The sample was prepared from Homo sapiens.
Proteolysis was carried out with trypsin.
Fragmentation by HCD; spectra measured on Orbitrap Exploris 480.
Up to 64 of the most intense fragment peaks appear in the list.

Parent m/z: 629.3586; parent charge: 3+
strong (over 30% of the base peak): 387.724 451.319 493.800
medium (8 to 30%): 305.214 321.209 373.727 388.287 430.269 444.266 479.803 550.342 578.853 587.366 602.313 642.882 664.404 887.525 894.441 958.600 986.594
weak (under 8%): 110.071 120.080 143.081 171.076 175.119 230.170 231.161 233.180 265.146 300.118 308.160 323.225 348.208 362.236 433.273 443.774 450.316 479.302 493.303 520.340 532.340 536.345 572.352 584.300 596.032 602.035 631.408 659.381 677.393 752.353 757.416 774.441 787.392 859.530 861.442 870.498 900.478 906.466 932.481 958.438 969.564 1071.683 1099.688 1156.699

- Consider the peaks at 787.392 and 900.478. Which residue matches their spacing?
  That is a gap of 113.086, so it matches leucine or isoleucine (L/I) (residue mass 113.084).

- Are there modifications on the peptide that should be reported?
  Modified: yes (a TMTpro tag on the N-terminus, trioxidation on C10 and a TMTpro tag on K11).

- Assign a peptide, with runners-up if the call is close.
  (+304.21)-RPSEIVIGQC(+47.98)K(+304.21) (prob. 0.90)

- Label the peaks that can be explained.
  231.16 -> b1++ | 305.21 -> intact tag | 387.72 -> b4++ | 444.27 -> b5++ | 451.32 -> y1+ | 493.80 -> b6++ | 550.34 -> b7++ | 578.85 -> b8++ | 584.30 -> y2-H2O+ | 602.31 -> y2+ | 642.88 -> b9++ | 757.42 -> b4-NH3+ | 774.44 -> b4+ | 787.39 -> y4+ | 859.53 -> a5+ | 870.50 -> b5-NH3+ | 887.53 -> b5+ | 900.48 -> y5+ | 958.60 -> a6+ | 969.56 -> b6-NH3+ | 986.59 -> b6+ | 1156.70 -> b8+

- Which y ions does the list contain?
  y1, y2, y4 and y5.

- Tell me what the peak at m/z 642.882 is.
  The signal at m/z 642.882 corresponds to b9++, namely the first 9 residues (RPSEIVIGQ), charge 2+.

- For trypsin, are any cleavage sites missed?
  Zero missed sites.

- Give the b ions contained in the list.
  b1, b4, b5, b6, b7, b8 and b9.